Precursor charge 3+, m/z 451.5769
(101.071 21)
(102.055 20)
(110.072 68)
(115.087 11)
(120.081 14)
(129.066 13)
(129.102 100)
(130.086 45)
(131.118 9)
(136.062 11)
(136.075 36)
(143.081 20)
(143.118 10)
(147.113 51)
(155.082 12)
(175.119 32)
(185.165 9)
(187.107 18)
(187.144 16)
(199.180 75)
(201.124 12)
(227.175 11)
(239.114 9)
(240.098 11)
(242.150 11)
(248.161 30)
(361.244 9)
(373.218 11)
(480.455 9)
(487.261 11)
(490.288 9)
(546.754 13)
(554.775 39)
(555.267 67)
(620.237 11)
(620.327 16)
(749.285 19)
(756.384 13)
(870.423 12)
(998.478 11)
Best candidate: IIQQNHEELTK (confidence 99%)
PTMs: none | Elemental formula: C58H97N17O20 | Precursor error: -0.5 ppm | Intensity explained: 66% | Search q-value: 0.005 | Precursor neutral mass: 1351.709 Da
Fragment ions:
- y1 +K, 147.113
- y2 +T, 248.161
- y3 +L, 361.244
- y4 +E, 490.288
- y6 +HE, 756.384
- y7 +N, 870.423
- y8 +Q, 998.478
- y10^2 +IQ, 620.327
- b2 +II, 227.175
- y1-H2O, 129.102
- y1-NH3, 130.086
- y9-H2O^2, 554.775
- y9-NH3^2, 555.267
- a2, 199.180
- IQ internal, 242.150
- Imm-Q, 101.071
- Imm-E, 102.055
- Imm-H, 110.072

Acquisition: The sample under study is from Drosophila melanogaster. Cleavage enzyme: trypsin. Fragmentation: HCD; instrument: Q Exactive.